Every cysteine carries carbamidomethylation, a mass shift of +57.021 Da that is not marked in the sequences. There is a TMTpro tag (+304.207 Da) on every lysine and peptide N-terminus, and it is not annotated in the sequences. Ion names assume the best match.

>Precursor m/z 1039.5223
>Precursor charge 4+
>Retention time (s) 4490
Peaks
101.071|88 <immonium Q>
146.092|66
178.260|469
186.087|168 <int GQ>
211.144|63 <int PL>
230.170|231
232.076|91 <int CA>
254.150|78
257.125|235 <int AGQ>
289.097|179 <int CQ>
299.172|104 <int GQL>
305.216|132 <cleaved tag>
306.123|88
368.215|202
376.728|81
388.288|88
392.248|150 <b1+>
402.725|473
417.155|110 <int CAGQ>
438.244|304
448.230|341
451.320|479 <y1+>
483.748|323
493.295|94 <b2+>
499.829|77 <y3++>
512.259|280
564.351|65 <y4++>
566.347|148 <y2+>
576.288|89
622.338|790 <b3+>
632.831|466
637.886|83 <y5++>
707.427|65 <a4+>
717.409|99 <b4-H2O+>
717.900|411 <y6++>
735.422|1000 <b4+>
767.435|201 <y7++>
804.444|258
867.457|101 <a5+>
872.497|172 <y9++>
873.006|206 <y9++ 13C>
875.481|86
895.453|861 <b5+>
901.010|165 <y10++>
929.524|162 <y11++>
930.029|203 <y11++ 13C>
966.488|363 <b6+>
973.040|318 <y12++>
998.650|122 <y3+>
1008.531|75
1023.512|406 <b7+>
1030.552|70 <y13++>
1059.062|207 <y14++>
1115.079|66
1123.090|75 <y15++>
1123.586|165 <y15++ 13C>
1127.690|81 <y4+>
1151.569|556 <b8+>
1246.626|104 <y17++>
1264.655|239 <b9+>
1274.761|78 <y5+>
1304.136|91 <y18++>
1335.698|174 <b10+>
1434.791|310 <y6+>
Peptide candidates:
#1 STELCAGQLAGGVDSCQGDSGGPLVCFEKDK, 99%
Modifications: only the fixed ones
Monoisotopic mass: 4154.0540 Da
Precursor mass error: +1.5 ppm
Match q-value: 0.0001
From protein: Plasminogen (Plg, P20918)
Location: 743-773
Neutral mass: 4154.060 Da
Order not fixed by the main ion series: G11-V13, S15-C16, P23-L24

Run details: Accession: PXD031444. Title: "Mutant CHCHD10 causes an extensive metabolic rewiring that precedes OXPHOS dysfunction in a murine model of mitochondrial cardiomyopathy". Organism(s): Mus musculus. Sample conditions: material: heart. The proteins were cleaved with trypsin. Recorded with HCD fragmentation (instrument: Orbitrap Fusion Lumos).